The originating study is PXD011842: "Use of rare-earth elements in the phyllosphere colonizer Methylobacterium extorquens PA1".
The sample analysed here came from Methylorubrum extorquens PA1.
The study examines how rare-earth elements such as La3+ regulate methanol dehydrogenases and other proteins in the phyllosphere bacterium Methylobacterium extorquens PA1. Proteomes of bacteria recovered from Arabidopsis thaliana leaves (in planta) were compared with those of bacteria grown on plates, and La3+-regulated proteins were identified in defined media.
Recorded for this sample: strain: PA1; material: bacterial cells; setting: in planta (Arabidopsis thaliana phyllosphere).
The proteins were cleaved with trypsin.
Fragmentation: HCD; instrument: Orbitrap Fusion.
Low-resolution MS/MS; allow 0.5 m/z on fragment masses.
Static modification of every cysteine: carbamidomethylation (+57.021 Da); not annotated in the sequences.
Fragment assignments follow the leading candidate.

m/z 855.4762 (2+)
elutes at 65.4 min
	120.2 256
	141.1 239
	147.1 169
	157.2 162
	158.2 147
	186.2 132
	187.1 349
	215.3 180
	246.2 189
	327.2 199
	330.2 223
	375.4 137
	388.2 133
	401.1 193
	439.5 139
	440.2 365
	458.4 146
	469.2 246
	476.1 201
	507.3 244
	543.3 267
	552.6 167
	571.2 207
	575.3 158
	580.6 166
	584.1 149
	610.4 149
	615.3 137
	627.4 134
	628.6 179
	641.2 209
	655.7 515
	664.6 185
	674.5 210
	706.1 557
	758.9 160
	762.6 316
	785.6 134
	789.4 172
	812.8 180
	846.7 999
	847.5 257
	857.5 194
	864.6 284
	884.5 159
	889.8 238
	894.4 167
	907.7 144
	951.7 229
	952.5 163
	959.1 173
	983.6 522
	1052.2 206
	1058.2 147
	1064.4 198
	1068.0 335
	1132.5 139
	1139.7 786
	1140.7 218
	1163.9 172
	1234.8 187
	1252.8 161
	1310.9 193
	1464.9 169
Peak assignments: 147.1 is y1 +K, 246.2 is y2 +V, 375.4 is y3 +E, 575.3 is y5 +VT, 789.4 is y7 +LT, 983.6 is y9 +HG, 1139.7 is y11 +GV, 1252.8 is y12 +I, 655.7 is y13^2+ +G, 706.1 is y14^2+ +T, 762.6 is y15^2+ +L, 187.1 is b2 +DA, 401.1 is b4 +LT, 864.6 is b9, 1234.8 is b13, 1464.9 is b15 +TE, 440.2 is b5-18, 610.4 is b7-18, 543.3 is a6, 1140.7 is y11 isotope
First choice: DALTGIGVHGLTVTEVK - 99%
Formula: C75H128N20O25
Monoisotopic mass: 1708.9359 Da
Mass error: +1.1 ppm
Bonds covered: 13 of 16
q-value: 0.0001
Protein: Nitrogen regulatory protein P-II (glnK, A0A1S1P2Q9)
Protein's organism: Methylorubrum extorquens
Neutral mass: 1708.938 Da